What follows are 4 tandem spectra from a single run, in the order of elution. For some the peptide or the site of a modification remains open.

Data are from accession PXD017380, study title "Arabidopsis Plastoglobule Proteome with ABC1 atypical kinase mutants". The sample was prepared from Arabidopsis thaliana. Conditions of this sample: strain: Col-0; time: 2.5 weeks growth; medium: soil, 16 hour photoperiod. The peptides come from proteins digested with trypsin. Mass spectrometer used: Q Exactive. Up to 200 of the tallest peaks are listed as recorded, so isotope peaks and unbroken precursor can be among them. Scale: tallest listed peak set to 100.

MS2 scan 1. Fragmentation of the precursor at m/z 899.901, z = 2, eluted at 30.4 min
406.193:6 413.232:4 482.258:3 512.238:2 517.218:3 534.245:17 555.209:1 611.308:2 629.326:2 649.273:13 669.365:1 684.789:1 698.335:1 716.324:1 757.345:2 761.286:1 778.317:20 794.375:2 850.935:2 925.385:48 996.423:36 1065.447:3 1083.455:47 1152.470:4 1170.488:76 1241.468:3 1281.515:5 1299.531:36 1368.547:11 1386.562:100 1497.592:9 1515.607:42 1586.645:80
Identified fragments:
b5-H2O: 482.258
y4-NH3: 517.218
y4: 534.245
b6-H2O: 611.308
y5: 649.273
b7-H2O: 698.335
y6-NH3: 761.286
y6: 778.317
y7: 925.385
y8: 996.423
y9-H2O: 1065.447
y9: 1083.455
y10-H2O: 1152.470
y10: 1170.488
y11-H2O: 1281.515
y11: 1299.531
y12-H2O: 1368.547
y12: 1386.562
y13-H2O: 1497.592
y13: 1515.607
y14: 1586.645
Proposed sequence: VLAESESSAFEDQC(+57.02)GR(+14.02) - 85%; else none of these - 15%

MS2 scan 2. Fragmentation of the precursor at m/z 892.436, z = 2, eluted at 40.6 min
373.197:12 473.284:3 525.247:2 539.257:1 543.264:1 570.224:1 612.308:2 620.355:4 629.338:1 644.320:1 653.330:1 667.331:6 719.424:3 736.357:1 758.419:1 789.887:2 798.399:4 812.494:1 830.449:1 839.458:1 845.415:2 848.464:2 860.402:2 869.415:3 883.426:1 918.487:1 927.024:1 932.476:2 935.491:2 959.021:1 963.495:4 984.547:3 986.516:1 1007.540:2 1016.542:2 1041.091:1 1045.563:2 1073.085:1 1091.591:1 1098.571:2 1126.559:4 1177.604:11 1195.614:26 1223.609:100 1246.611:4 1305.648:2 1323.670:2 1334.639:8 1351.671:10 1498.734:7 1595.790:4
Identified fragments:
y4: 473.284
b5-H2O: 543.264
y10^2: 612.308
y5: 620.355
y11-H2O^2: 667.331
y6: 719.424
y13-NH3^2: 789.887
y13^2: 798.399
y7-H2O: 830.449
y7: 848.464
prec-H2O^2: 883.426
y8: 963.495
y9: 1126.559
y10: 1223.609
y11-NH3: 1334.639
y11: 1351.671
y12: 1498.734
y13: 1595.790
Proposed sequence: STPFQPYS(+27.99)EVFGIQR - 45%; else STPFQPYS(+27.99)EVFGLQR - 45%
Mass alone cannot separate the I and L versions.

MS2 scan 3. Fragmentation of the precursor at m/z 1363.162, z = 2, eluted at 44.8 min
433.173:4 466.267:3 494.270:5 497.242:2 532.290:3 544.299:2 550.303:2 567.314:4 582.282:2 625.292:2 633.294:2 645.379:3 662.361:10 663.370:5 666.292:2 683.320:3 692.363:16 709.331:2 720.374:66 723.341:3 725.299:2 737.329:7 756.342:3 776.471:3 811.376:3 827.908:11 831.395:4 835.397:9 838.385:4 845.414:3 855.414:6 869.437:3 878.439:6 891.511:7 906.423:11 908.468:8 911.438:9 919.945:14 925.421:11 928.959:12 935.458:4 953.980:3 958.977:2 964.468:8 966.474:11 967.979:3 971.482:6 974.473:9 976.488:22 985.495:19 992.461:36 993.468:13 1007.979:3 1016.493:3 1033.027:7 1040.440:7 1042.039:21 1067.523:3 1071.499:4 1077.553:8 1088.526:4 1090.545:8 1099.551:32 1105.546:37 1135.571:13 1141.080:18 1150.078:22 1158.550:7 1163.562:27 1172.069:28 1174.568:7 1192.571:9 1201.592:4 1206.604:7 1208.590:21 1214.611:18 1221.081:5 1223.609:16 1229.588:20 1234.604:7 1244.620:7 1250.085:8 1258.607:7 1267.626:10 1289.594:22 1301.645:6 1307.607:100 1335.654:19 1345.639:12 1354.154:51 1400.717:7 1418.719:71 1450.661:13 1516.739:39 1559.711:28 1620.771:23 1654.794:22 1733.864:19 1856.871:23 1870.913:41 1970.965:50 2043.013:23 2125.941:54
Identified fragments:
b5: 497.242
int PLHTT: 550.303
b6-NH3: 666.292
b6: 683.320
b7-NH3: 737.329
y7: 756.342
b15^2: 827.908
b8-NH3: 838.385
b8: 855.414
y8: 869.437
b16^2: 878.439
b17-H2O^2: 919.945
b17^2: 928.959
a9: 964.468
b18-H2O^2: 976.488
b18^2: 985.495
b9: 992.461
b9 isotope: 993.468
b19-H2O^2: 1033.027
b19^2: 1042.039
y10: 1071.499
a10: 1077.553
b10-NH3: 1088.526
b20-H2O^2: 1090.545
b20^2: 1099.551
b10: 1105.546
b21-H2O^2: 1141.080
b21^2: 1150.078
y21-NH3^2: 1163.562
y21^2: 1172.069
b11-H2O: 1174.568
b11: 1192.571
y11: 1208.590
b22-H2O^2: 1214.611
y22-NH3^2: 1221.081
b22^2: 1223.609
y22^2: 1229.588
b23-NH3^2: 1258.607
b12-H2O: 1289.594
b24-H2O^2: 1301.645
b12: 1307.607
prec-H2O^2: 1354.154
y13-H2O: 1400.717
y13: 1418.719
y15: 1620.771
b15: 1654.794
y16: 1733.864
b17: 1856.871
y17: 1870.913
y19: 2043.013
Proposed sequence: GPLN(+0.98)NWATHLSDPLHTTIIDTFSSS - 95%

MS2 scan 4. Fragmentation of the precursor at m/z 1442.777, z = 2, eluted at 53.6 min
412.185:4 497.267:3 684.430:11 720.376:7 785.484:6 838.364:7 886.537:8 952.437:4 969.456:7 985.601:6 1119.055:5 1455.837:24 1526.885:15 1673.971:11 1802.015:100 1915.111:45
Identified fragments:
int PENA: 412.185
y6: 684.430
y7: 785.484
b8-H2O: 838.364
y8: 886.537
b9-NH3: 952.437
b9: 969.456
y9: 985.601
y15: 1455.837
y16: 1526.885
y17: 1673.971
y19: 1802.015
y20: 1915.111
Proposed sequence: ELSDPENALIGAFAGALTGAVTTPLDVIK selected as M+1 - 90%